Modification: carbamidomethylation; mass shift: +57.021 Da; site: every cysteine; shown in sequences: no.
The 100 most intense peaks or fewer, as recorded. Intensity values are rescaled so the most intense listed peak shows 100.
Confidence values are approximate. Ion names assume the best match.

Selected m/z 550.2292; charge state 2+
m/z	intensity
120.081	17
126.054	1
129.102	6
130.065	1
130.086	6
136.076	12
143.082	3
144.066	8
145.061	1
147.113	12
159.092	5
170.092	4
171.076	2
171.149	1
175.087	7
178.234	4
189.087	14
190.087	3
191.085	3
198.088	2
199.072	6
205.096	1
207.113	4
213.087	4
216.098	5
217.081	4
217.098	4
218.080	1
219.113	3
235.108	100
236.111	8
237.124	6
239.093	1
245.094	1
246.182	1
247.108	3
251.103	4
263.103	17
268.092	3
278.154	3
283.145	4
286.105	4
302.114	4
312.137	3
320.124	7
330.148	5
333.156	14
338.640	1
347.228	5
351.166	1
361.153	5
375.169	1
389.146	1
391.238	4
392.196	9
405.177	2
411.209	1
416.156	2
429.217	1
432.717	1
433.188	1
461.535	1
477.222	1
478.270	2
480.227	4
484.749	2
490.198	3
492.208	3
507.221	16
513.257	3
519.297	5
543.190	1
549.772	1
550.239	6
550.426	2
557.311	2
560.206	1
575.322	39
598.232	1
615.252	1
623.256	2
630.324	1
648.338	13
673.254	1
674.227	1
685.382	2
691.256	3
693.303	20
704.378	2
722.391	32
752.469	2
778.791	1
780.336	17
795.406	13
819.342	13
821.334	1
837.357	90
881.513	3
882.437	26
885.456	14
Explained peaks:
235.108 a2
837.357 y7
693.303 y5
780.336 y6
263.103 b2
120.081 immonium F
507.221 y4
819.342 y7-H2O
147.113 y1
392.196 y3
236.111 a2 isotope
320.124 b3
129.102 y1-H2O
130.086 y1-NH3
159.092 immonium W
302.114 b3-H2O
278.154 y2
490.198 y4-NH3
416.156 int WDN
375.169 y3-NH3
389.146 b4-H2O
145.061 int GS
245.094 b2-H2O
338.640 y5-NH3++
205.096 int FG
Ranking: {"DFGSWDNMK": "confident, 99%"}
PTMs: none
Monoisotopic mass: 1098.4440 Da
Matched intensity: 50%
Backbone bonds with an ion: 7 of 8
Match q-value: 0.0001

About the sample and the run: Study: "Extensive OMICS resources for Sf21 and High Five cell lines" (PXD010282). The study covers Spodoptera frugiperda and Trichoplusia ni. Recorded for this sample: strain: High Five; material: cells; extract: tryptic peptides, high pH reversed-phase prefractionated; method: MaxQuant Andromeda peak list, HCD FTMS. Peptides were generated by digestion with trypsin. Fragment m/z values are singly charged equivalents where a charge could be assigned, and as recorded otherwise.